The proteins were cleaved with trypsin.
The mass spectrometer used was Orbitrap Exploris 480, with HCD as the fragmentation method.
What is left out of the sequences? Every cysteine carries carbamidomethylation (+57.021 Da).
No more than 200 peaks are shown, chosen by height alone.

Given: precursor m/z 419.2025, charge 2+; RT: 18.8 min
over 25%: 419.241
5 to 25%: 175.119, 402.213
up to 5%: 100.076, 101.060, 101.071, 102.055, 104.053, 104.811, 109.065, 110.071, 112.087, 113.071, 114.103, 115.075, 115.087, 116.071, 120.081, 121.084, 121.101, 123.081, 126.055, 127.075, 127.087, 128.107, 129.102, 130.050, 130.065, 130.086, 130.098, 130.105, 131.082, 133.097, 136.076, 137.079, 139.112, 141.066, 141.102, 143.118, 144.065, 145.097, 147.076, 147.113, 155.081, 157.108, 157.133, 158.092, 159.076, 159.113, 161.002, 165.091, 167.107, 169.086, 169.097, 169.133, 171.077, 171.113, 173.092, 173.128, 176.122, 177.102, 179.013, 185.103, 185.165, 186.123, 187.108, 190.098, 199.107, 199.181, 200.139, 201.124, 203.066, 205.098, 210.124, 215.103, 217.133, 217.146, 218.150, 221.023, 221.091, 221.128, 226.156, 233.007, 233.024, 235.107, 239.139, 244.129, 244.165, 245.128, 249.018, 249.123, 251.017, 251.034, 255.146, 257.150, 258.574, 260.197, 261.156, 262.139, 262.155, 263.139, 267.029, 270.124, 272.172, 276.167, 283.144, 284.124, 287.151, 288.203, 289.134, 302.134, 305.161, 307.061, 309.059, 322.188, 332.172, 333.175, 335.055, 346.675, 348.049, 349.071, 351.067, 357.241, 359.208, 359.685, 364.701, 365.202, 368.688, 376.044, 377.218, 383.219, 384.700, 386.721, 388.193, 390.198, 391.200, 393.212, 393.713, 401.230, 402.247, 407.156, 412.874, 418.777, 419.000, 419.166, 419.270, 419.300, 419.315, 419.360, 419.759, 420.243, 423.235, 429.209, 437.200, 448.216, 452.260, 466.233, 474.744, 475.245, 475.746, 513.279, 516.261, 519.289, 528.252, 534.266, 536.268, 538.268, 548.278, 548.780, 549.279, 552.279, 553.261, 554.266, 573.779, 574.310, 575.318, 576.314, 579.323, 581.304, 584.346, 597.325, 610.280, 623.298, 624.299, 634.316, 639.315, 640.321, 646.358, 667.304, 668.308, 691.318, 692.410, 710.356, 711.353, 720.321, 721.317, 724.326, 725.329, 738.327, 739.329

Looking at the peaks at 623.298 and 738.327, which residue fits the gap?
Gap 115.029: aspartate (D), residue mass 115.027.

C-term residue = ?
Arginine, i.e. R.

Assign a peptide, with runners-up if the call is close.
VDSVMMR
Reliability: near certain, 98%
Alternative assignments: n/a

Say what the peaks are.
104.053 immonium M; 112.087 immonium R-NH3; 157.108 y1-H2O; 158.092 y1-NH3; 175.119 y1; 176.122 y1 iso1; 187.108 a2; 215.103 b2; 284.124 b3-H2O; 289.134 y2-NH3; 302.134 b3; 437.200 y3; 536.268 y4; 623.298 y5; 624.299 y5 iso1; 720.321 y6-H2O; 738.327 y6; 739.329 y6 iso1

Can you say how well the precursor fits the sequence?
The calculated m/z is 419.2015, so the error is +2.4 ppm.